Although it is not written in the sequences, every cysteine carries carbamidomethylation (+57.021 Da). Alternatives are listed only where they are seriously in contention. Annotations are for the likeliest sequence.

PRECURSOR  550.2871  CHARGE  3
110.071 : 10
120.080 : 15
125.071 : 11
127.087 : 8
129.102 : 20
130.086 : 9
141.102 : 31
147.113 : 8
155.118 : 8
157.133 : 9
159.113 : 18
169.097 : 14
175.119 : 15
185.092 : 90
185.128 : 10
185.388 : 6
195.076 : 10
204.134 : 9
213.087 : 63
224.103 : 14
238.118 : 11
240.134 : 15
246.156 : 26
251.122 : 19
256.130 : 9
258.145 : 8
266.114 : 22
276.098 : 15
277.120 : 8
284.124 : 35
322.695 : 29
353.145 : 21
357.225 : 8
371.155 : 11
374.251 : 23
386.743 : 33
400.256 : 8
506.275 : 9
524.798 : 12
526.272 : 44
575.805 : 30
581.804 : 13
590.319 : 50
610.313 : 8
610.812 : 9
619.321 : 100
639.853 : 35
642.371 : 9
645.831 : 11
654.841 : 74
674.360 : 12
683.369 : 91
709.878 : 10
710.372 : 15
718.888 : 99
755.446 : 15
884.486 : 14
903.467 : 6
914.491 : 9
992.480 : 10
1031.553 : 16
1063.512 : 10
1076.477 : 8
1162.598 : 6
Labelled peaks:
120.08  imm F
129.10  y1-18
130.09  y1-17
141.10  internal PA-28
147.11  y1
169.10  internal PA
185.09  a2
195.08  b2-18
213.09  b2
240.13  internal ASV-18
256.13  a3
258.15  internal ASV
266.11  b3-18
277.12  internal FE
284.12  b3
353.15  b4-18
357.23  y3-17
371.16  b4
374.25  y3
386.74  y6^2
524.80  y8^2
581.80  y9-17^2
590.32  y9^2
639.85  y10^2
642.37  y5-17
674.36  y11-18^2
683.37  y11^2
709.88  y12-18^2
710.37  y12-17^2
718.89  y12^2
755.45  y6-17
1031.55  y8-17
1162.60  y9-17
Top candidate: DPASVMFELREARK
Estimated confidence: very strong, 99%
Molecular formula: C71H117N21O22S; Theoretical neutral mass: 1647.8403 Da; Intensity explained: 60%; Species: Phaeodactylum tricornutum; Residues the ladder does not order: D1-P2, F7-E8, L9-E11, A12-R13

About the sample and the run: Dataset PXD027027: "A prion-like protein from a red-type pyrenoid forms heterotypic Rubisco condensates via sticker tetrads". Source organism: Phaeodactylum tricornutum CCAP 1055/1. Co-immunoprecipitation of Rubisco from the diatom Phaeodactylum tricornutum was used to identify Rubisco-interacting proteins that could scaffold the pyrenoid, leading to the linker protein PYCO1. Pull-downs with an anti-Rubisco large subunit antibody were done with or without prior in vivo crosslinking with DSP to capture transient interactions. Mid-log cultures (optionally DSP-crosslinked) lysed with glass beads; soluble fraction immunoprecipitated with anti-Rubisco on Protein A resin; SDS elution, concentrated in blocking SDS gel, in-gel digestion; LC-MS/MS on Q Exactive. Conditions of this sample: strain: CCAP 1055/1; material: cells, soluble lysate fraction; extract: anti-Rubisco co-immunoprecipitation. Protein digestion was performed with trypsin. Fragmentation was carried out by HCD, with Q Exactive as the instrument.